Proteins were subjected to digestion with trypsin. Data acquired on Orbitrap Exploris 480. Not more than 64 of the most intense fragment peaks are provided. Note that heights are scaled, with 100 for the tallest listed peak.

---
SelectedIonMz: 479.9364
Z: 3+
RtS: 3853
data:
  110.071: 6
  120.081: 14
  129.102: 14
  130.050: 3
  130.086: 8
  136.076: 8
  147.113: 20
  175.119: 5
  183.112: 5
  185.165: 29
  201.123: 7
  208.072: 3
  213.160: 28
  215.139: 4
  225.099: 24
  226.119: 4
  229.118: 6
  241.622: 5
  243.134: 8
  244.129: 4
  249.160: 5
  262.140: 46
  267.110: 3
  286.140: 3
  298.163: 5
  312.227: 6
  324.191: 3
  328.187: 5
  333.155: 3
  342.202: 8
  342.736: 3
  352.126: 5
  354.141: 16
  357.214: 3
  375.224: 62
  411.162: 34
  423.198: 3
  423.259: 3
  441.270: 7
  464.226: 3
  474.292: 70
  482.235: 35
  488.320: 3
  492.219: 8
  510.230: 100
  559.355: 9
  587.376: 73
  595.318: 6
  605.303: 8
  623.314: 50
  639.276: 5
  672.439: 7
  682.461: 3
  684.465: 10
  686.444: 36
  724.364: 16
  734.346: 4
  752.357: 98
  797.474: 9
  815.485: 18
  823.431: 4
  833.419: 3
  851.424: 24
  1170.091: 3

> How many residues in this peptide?
The peptide has 13 residues.

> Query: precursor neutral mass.
(m/z − 1.00728) × 3 = 1436.787 Da.

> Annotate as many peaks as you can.
immonium H = 110.07; y1-H2O = 129.10; y1-NH3 = 130.09; y1 = 147.11; int(VL-CO) = 185.17; int(EV-CO) = 201.12; int(VL) = 213.16; int(LE-CO) = 215.14; b2 = 225.10; int(EV) = 229.12; int(LE) = 243.13; y2-H2O = 244.13; y2 = 262.14; int(HE) = 267.11; int(EGV) = 286.14; int(VLV) = 312.23; int(VLE-H2O) = 324.19; int(VLD) = 328.19; int(VLE) = 342.20; b3 = 354.14; y3-H2O = 357.21; y3 = 375.22; b4 = 411.16; int(HEGV) = 423.20; int(VLEV) = 441.27; y4 = 474.29; a5 = 482.24; b5-H2O = 492.22; b5 = 510.23; y5 = 587.38; a6 = 595.32; b6-H2O = 605.30; b6 = 623.31; y6 = 686.44; a7 = 724.36; b7-H2O = 734.35; b7 = 752.36; y7-H2O = 797.47; y7 = 815.49; a8 = 823.43; b8-H2O = 833.42; b8 = 851.42

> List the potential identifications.
SHEGVLEVLVLDK
How sure: 99%